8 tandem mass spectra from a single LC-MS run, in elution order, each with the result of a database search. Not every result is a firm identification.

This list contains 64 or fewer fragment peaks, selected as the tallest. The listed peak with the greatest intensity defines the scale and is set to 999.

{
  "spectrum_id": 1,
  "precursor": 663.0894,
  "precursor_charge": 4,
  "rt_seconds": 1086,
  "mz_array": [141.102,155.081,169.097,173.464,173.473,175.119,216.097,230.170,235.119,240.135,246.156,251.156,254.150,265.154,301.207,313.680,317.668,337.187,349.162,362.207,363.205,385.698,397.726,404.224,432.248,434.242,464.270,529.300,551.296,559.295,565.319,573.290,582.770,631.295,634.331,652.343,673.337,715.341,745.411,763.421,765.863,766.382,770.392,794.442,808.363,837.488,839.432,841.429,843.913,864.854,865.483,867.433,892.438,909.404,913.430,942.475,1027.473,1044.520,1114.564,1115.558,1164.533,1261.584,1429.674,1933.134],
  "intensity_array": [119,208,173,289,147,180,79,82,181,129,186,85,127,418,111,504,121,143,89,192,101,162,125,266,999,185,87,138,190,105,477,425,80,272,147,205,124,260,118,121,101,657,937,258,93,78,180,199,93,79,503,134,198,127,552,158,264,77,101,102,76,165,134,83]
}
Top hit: (tmt)-AMPPPAAPAANNTTATTAPNQANAR picked at isotope +1 (very likely)
PTMs: a TMT 6/10/11-plex tag on the N-terminus
Bonds covered: 14 of 24
What each peak is: y1 at 175.12, cleaved tag at 230.17, internal PAA at 240.14, y2 at 246.16, b1 at 301.21, internal PPAA at 337.19, internal PPPA at 363.21, y7++ at 385.70, b2 at 432.25, internal PPPAA at 434.24, b3 at 529.30, y5 at 559.30, y6 at 673.34, y7 at 770.39, b6 at 794.44, a7 at 837.49, y8 at 841.43, y17++ at 843.91, b7 at 865.48, y18++ at 892.44, y9 at 942.48, y11 at 1114.56, y11 13C at 1115.56

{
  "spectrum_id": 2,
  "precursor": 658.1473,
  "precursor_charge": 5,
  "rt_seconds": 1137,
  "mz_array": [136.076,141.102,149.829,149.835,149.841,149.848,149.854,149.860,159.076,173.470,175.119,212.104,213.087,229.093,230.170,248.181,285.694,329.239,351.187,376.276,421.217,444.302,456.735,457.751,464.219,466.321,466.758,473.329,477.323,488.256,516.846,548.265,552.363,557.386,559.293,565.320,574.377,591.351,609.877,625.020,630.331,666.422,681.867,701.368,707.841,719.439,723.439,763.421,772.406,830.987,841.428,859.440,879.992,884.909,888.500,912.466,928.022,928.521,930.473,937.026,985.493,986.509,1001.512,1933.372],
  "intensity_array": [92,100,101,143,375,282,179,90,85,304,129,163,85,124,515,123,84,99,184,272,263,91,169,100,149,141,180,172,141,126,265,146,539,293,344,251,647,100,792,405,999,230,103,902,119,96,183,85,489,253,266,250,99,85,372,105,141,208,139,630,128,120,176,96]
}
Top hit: (tmt)-EEAAAASAANNNAPN(deam)GGTNIDATK(tmt)PTK(tmt) (very likely)
PTMs: a TMT 6/10/11-plex tag on the N-terminus, deamidation on N15, a TMT 6/10/11-plex tag on K24 and a TMT 6/10/11-plex tag on K27
Bonds covered: 20 of 26
What each peak is: internal AS at 159.08, internal PN(deam) at 213.09, internal NN at 229.09, cleaved tag at 230.17, y1 at 376.28, y4++ at 466.32, y2 at 477.32, b2 at 488.26, y5++ at 516.85, y6++ at 552.36, b3 at 559.29, y3 at 574.38, y7++ at 609.88, y14+++ at 625.02, b4 at 630.33, y8++ at 666.42, b5 at 701.37, y9++ at 723.44, b6 at 772.41, y12++ at 830.99, b7-H2O at 841.43, b7 at 859.44, y13-NH3++ at 879.99, y13++ at 888.50, b8-H2O at 912.47, y14-H2O++ at 928.02, y14-NH3++ at 928.52, b8 at 930.47, y14++ at 937.03, b9 at 1001.51

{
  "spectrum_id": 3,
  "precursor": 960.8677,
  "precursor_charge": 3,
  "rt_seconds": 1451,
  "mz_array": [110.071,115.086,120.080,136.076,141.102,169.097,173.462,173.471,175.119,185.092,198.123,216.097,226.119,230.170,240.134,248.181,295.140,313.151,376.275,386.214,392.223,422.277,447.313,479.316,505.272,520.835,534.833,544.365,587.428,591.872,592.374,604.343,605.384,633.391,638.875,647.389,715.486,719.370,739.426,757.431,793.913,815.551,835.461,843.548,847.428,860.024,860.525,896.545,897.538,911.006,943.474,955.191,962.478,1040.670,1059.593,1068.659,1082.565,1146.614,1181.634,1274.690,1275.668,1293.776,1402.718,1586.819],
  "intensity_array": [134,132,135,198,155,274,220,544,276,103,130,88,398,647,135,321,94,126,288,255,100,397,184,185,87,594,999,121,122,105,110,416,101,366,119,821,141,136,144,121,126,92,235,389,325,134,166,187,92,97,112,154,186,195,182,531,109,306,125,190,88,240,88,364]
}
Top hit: (tmt)-K(tmt)QQPQPQPSQQSVLQDVTAASR picked at isotope +1 (near certain)
PTMs: a TMT 6/10/11-plex tag on the N-terminus and a TMT 6/10/11-plex tag on K1
Bonds covered: 13 of 21
What each peak is: y1 at 175.12, internal PS at 185.09, internal QP-CO at 198.12, internal SQ at 216.10, internal QP at 226.12, cleaved tag at 230.17, internal QPS-H2O at 295.14, internal QPS at 313.15, y4-H2O at 386.21, b3++ at 422.28, y5 at 505.27, b5++ at 534.83, b1 at 587.43, y6 at 604.34, b7-NH3++ at 638.88, b7++ at 647.39, b2 at 715.49, y7 at 719.37, b9++ at 739.43, y15++ at 793.91, a3 at 815.55, b3 at 843.55, y8 at 847.43, b12++ at 911.01, a5 at 1040.67, b5 at 1068.66, y11 at 1146.61, b7 at 1293.78, y15 at 1586.82

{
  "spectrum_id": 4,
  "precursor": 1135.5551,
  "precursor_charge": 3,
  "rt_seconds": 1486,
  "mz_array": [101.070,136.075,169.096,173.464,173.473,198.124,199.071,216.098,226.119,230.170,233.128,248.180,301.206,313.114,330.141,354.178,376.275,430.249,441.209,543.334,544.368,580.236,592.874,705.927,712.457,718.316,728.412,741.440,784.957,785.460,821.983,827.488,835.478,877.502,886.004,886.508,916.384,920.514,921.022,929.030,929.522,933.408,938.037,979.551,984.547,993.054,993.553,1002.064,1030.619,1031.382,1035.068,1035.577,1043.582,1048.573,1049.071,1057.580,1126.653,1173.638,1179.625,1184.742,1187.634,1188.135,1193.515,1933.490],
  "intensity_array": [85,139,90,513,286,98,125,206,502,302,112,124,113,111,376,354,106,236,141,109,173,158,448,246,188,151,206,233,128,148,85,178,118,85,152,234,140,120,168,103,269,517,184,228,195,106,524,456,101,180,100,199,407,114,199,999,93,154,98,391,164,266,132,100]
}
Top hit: (tmt)-AELGQVK(tmt)PEASTTSQQPYPQQSYNS(ph)Q (near certain)
PTMs: a TMT 6/10/11-plex tag on the N-terminus, a TMT 6/10/11-plex tag on K7 and phosphorylation on S25
Bonds covered: 15 of 25
What each peak is: imm(Q) at 101.07, imm(Y) at 136.08, internal QP-CO at 198.12, y2-H3PO4 at 216.10, internal QP at 226.12, cleaved tag at 230.17, b1 at 301.21, y3-H3PO4 at 330.14, internal QQP at 354.18, b2 at 430.25, internal SQQP at 441.21, b3 at 543.33, y5-H3PO4 at 580.24, b7++ at 592.87, b9++ at 705.93, internal PQQSYN at 718.32, b5 at 728.41, b10++ at 741.44, b11++ at 784.96, b11++ 13C at 785.46, b6 at 827.49, b12++ at 835.48, b13++ at 886.00, b13++ 13C at 886.51, b14-H2O++ at 920.51, b14-H2O++ 13C at 921.02, b14++ at 929.52, y8-H3PO4 at 933.41, b15-H2O++ at 984.55, b15++ at 993.55, y8 at 1031.38, b16-H2O++ at 1048.57, b16-NH3++ at 1049.07, b16++ at 1057.58, b7 at 1184.74, b18++ at 1187.63, b18++ 13C at 1188.14, y10-H3PO4 at 1193.52

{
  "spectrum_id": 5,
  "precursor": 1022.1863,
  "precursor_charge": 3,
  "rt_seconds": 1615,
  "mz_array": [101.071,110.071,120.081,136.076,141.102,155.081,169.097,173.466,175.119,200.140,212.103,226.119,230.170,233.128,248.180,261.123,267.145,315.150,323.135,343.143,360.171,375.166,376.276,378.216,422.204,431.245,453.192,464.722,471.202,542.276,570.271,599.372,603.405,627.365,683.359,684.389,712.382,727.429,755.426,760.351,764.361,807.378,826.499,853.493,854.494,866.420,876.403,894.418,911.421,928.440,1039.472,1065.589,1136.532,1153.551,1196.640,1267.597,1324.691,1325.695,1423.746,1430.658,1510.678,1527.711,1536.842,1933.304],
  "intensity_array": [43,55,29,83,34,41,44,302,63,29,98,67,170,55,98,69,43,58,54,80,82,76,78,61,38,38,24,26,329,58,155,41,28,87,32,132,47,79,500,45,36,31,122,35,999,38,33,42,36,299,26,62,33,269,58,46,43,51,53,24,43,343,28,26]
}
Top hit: (tmt)-SGGPVGAVPGGMQVIPYNPQPAGGHYGNR picked at isotope +1 (near certain)
PTMs: a TMT 6/10/11-plex tag on the N-terminus
Bonds covered: 16 of 28
What each peak is: imm(Q) at 101.07, imm(H) at 110.07, imm(Y) at 136.08, internal PA-CO at 141.10, internal GP at 155.08, internal PA at 169.10, y1 at 175.12, internal NP at 212.10, internal PQ at 226.12, cleaved tag at 230.17, internal PY-CO at 233.13, internal PY at 261.12, internal PGGM at 343.14, internal PYN at 375.17, b3 at 431.25, y9++ at 464.72, internal PGGMQ at 471.20, internal PGGMQV at 570.27, a5 at 599.37, b5 at 627.37, b6 at 684.39, a7 at 727.43, b7 at 755.43, y7 at 760.35, y14++ at 764.36, a8 at 826.50, b8 at 854.49, y9-NH3 at 911.42, y9 at 928.44, y10-NH3 at 1039.47, b11 at 1065.59, y11-NH3 at 1136.53, y11 at 1153.55, b12 at 1196.64, y12 at 1267.60, b13 at 1324.69, b13 13C at 1325.70, b14 at 1423.75, y13 at 1430.66, y14-NH3 at 1510.68, y14 at 1527.71, b15 at 1536.84

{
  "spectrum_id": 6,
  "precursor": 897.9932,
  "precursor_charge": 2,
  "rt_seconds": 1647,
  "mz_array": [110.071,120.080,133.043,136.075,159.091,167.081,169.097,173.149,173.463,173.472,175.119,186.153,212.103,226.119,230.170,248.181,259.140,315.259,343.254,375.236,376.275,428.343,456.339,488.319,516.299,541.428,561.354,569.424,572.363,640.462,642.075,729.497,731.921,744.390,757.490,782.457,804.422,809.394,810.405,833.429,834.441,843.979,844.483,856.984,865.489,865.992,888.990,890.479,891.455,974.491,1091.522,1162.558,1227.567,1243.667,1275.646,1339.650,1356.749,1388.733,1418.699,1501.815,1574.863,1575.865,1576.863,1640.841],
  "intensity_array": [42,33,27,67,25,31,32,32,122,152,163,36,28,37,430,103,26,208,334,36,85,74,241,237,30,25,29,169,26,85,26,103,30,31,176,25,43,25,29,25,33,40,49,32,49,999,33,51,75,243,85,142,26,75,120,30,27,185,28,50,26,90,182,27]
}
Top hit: (tmt)-IIIANM(ox)SNSDLVTR picked at isotope +3 (toss-up); or (tmt)-IIIAN(deam)M(ox)SNSDLVTR picked at isotope +2 (toss-up)
What each peak is, taking the likeliest candidate: y1 at 175.12, cleaved tag at 230.17, y2-NH3 at 259.14, a1 at 315.26, b1 at 343.25, y3 at 375.24, a2 at 428.34, b2 at 456.34, y4 at 488.32, a3 at 541.43, b3 at 569.42, b4 at 640.46, y7 at 804.42, y8 at 891.46, y9-CH4SO at 974.49

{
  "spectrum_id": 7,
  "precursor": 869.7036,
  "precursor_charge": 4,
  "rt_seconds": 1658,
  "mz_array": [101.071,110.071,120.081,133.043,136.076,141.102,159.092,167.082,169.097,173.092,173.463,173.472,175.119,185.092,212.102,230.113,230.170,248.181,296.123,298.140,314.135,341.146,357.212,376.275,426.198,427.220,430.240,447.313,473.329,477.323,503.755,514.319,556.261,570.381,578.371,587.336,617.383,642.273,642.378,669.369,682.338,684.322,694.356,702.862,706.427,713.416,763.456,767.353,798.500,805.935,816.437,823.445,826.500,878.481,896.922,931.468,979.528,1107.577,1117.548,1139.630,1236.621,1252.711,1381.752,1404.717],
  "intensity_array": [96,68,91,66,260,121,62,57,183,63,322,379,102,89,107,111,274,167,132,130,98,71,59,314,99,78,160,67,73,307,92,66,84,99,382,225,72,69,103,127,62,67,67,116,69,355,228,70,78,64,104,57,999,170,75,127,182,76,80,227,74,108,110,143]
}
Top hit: (tmt)-VGQQALPSEIEQTATQSAPAEQTDGQTTK(tmt) picked at isotope +3 (very likely)
PTMs: a TMT 6/10/11-plex tag on the N-terminus and a TMT 6/10/11-plex tag on K29
Bonds covered: 17 of 28
What each peak is: imm(Q) at 101.07, internal AP-CO at 141.10, internal PS-H2O at 167.08, internal AP at 169.10, internal TA at 173.09, internal PS at 185.09, internal QT-H2O at 212.10, internal QT at 230.11, cleaved tag at 230.17, internal PSE-H2O at 296.12, internal PAE at 298.14, internal PSE at 314.14, y1 at 376.28, internal PAEQ at 426.20, internal LPSE at 427.22, y2 at 477.32, b3 at 514.32, internal PSEIE at 556.26, y3 at 578.37, internal PAEQTD at 642.27, b4 at 642.38, internal PSEIEQ at 684.32, y11-NH3++ at 694.36, y11++ at 702.86, y4 at 706.43, b5 at 713.42, y5 at 763.46, a6 at 798.50, b6 at 826.50, y6 at 878.48, y7 at 979.53, y8 at 1107.58, b9 at 1139.63, y9 at 1236.62, b10 at 1252.71, b11 at 1381.75, y11 at 1404.72

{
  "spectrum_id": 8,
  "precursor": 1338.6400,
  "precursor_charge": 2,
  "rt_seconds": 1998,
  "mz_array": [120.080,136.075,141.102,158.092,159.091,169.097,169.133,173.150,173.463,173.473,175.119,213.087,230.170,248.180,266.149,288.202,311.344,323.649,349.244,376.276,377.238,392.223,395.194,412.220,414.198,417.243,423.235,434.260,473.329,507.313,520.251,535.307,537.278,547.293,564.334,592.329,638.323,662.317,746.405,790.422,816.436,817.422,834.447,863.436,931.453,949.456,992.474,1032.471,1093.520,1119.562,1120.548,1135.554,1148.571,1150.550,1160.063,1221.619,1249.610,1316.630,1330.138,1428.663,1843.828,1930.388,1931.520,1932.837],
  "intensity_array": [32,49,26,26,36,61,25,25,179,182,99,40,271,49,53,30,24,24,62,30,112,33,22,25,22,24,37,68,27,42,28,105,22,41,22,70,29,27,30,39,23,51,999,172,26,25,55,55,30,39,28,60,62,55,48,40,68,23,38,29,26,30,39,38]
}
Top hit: (tmt)-FGTGPGNETGVYEWDPVTNTFR picked at isotope +3 (toss-up); or (tmt)-FGTGPGN(deam)ETGVYEWDPVTNTFR picked at isotope +2 (toss-up)
What each peak is, taking the likeliest candidate: imm(F) at 120.08, imm(Y) at 136.08, y1-NH3 at 158.09, imm(W) at 159.09, y1 at 175.12, internal DP at 213.09, cleaved tag at 230.17, a1 at 349.24, b1 at 377.24, internal PVTN at 412.22, y3 at 423.24, b2 at 434.26, a3 at 507.31, y4-NH3 at 520.25, b3 at 535.31, y4 at 537.28, a4 at 564.33, b4 at 592.33, y5 at 638.32, b6 at 746.41, y7-H2O at 816.44, y7-NH3 at 817.42, y7 at 834.45, y18-H2O++ at 1032.47, y9 at 1135.55

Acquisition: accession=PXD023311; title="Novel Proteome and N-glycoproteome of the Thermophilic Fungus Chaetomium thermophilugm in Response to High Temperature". Sample origin: Thermochaetoides thermophila. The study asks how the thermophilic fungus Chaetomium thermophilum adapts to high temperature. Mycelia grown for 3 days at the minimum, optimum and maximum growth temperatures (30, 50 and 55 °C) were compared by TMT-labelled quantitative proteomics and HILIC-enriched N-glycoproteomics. Sample details: strain: CGMCC 3.17990; material: mycelium; medium: CCM medium; time: 3 days growth; temperature: 30, 50 and 55 °C mixed in one TMT set; fraction: 3. Protease: trypsin. Fragmentation by HCD; spectra measured on Q Exactive Plus.